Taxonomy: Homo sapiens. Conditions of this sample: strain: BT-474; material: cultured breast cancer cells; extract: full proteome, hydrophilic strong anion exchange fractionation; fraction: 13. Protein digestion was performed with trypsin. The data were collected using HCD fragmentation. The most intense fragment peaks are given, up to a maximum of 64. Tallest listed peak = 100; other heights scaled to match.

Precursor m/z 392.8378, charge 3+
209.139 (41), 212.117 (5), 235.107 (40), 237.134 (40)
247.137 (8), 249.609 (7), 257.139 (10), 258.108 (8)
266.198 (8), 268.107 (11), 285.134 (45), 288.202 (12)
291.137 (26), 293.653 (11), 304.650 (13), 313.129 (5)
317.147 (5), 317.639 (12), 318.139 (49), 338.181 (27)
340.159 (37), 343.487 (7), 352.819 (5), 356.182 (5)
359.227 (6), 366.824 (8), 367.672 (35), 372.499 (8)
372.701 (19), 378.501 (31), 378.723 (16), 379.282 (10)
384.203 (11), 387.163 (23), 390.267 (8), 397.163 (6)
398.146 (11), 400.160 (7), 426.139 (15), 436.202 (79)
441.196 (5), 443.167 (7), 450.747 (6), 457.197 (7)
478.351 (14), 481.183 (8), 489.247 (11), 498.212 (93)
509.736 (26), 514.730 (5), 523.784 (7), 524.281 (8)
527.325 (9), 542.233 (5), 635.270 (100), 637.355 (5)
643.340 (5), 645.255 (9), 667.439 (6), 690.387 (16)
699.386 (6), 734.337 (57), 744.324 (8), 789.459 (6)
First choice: [+43.0058]-DFHVHC[+57.0215]YR
Assignment confidence: near certain, 99%
Formula: C51H69N17O14S
Calculated monoisotopic mass: 1175.4931 Da
Error: -1.3 ppm
Intensity explained: 63%
Source protein: Lipoma-preferred partner (LPP, Q93052)
Residues: 561-568
Species: Homo sapiens
Measured neutral mass: 1175.492 Da
Order not shown by the fragments: Y7-R8
Fragment ions:
338.181 → y2
498.212 → y3
249.609 → y3^2+
635.270 → y4
318.139 → y4^2+
734.337 → y5
367.672 → y5^2+
436.202 → y6^2+
291.137 → y6^3+
509.736 → y7^2+
340.159 → y7^3+
443.167 → b3
542.233 → b4
481.183 → y3-17
387.163 → precursor-17^3+
209.139 → int(HV-28)
237.134 → int(HV)
257.139 → int(FH-28)
285.134 → int(FH)
384.203 → int(FHV)
397.163 → int(VHC[+57.0215])